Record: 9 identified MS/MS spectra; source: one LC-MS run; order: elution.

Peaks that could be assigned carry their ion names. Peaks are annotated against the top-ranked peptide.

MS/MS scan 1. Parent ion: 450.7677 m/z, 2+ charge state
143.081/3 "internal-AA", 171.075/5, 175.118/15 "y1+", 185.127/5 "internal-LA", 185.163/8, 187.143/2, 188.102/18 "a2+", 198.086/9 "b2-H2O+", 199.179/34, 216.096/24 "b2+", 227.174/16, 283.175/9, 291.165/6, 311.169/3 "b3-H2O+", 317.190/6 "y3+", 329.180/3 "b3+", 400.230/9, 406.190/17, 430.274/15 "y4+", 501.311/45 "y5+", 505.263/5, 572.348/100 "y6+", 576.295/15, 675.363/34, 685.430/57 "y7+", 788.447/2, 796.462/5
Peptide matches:
1. NTLAAIAAR: near certain

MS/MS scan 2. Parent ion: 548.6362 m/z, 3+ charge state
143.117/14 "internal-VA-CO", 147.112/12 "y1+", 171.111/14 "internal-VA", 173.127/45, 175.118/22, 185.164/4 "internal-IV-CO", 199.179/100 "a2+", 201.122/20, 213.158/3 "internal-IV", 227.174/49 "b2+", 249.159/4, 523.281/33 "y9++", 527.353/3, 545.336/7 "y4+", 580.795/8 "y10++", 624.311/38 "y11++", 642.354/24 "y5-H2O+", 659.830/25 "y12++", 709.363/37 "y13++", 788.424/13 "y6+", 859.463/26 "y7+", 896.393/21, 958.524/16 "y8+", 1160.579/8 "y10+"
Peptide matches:
1. IIVASDSVAQDELRK: near certain

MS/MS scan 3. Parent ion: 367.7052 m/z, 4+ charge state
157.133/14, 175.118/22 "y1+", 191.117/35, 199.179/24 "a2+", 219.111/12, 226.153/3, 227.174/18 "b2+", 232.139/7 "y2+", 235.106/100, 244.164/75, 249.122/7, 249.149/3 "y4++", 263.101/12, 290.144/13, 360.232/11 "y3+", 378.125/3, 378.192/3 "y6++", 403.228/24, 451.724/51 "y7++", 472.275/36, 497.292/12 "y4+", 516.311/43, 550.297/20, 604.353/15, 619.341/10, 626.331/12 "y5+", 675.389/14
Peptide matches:
1. LLEPIFEEHKGR: near certain

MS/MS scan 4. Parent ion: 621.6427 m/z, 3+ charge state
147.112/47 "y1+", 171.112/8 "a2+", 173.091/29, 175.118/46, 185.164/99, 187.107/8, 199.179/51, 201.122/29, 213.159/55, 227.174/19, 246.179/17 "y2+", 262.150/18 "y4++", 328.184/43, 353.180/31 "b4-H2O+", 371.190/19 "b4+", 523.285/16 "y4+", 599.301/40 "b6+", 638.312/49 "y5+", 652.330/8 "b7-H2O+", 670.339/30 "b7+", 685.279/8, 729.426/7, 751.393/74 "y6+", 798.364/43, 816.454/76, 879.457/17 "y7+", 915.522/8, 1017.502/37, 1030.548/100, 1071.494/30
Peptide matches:
1. PTATVEAANEQLDNYVK: near certain

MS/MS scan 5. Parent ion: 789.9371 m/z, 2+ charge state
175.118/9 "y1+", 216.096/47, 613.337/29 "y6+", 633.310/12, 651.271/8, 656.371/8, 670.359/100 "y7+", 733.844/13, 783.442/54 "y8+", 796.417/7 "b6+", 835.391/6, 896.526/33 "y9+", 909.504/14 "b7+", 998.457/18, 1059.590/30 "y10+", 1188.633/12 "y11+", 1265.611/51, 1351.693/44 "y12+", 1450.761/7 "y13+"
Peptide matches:
1. KVYEYLLGPANVGR: near certain

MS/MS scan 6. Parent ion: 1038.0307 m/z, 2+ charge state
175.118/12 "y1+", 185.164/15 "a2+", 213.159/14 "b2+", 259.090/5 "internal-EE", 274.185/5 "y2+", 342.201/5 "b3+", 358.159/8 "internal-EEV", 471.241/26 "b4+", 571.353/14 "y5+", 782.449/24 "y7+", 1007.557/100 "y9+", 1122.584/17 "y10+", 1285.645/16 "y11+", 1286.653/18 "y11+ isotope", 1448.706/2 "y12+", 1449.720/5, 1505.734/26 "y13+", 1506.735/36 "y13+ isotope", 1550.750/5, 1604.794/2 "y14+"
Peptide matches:
1. VIEEVGYYDPQPNPSIVR: near certain

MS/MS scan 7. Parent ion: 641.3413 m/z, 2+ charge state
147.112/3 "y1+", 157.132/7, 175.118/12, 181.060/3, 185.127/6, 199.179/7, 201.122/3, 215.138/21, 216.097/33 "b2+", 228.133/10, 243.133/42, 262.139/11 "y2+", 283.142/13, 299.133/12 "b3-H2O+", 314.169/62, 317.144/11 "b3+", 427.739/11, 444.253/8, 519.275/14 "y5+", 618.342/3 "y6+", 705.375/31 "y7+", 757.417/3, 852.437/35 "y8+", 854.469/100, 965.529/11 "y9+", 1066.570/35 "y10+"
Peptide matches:
1. SQTLFSVSGIDK: near certain

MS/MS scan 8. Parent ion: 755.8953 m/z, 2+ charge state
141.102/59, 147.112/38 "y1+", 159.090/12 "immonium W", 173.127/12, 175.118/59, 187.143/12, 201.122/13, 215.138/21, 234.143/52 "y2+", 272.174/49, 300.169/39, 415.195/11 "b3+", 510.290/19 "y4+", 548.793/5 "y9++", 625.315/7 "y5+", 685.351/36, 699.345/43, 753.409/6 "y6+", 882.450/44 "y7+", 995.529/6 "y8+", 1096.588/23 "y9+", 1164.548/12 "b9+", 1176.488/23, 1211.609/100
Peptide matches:
1. VWETLEKDYLSK: near certain

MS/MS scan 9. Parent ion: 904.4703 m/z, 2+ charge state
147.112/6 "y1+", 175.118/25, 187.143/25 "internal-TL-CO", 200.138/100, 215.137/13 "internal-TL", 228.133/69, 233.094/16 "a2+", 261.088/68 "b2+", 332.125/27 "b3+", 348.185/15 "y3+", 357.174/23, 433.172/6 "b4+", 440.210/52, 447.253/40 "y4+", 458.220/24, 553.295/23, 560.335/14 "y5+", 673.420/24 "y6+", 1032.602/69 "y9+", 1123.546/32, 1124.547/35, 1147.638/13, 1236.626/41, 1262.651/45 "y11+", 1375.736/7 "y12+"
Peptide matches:
1. MEATLDDPYVLIVNSK: very likely

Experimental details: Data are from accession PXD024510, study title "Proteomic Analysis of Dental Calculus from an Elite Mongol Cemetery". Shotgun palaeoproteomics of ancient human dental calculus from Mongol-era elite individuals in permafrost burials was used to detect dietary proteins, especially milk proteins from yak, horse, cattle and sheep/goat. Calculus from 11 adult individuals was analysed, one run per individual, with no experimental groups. Sample conditions: organism: Homo sapiens; material: dental calculus (archaeological); extract: SP3 protein extraction, trypsin digest. Cleaved with trypsin.